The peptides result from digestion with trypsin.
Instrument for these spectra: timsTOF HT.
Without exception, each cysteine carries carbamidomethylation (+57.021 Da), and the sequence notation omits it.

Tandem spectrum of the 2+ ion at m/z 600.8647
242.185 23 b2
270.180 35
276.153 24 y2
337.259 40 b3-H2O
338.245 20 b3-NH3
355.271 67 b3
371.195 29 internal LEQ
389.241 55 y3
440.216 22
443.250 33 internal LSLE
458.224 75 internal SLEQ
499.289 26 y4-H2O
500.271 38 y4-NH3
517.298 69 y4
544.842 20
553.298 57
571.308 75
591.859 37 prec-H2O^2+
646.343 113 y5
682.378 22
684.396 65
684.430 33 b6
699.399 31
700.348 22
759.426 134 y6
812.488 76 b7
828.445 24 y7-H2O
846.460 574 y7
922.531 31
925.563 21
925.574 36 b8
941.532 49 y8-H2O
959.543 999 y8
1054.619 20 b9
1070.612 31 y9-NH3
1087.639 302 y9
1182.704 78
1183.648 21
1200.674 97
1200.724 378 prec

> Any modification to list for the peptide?
No, there is none to report.

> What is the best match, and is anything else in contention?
{"LKLSLEQIEK": "99%"}